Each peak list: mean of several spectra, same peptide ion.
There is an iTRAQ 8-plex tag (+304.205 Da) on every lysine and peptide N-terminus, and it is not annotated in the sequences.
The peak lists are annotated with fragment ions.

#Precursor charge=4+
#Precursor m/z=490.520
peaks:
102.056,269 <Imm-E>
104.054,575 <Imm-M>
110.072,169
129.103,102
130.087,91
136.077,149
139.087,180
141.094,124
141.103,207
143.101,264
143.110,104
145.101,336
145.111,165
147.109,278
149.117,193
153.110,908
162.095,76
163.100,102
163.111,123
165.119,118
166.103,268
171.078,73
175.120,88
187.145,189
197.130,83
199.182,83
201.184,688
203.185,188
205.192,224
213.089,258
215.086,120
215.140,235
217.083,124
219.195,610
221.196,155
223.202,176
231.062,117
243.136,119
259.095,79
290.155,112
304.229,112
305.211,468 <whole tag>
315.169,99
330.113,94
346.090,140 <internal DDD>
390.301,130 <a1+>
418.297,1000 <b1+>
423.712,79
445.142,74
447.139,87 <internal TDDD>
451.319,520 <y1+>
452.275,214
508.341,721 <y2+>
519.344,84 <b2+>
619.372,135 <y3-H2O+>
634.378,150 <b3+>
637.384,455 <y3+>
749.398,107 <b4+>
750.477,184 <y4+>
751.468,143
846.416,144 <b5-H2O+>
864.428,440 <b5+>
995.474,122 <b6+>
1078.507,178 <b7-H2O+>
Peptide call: LTDDDMTIIEGK [99%]
Modifications: only the fixed ones; Theoretical neutral mass: 1958.0492 Da; Intensity explained: 41%; Protein: UPF0337 protein YjbJ (yjbJ, P68206); Organism: Escherichia coli; Residues whose order the peaks leave open: T7-I8

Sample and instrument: Taxonomy: Escherichia coli. Fragmentation mode: HCD.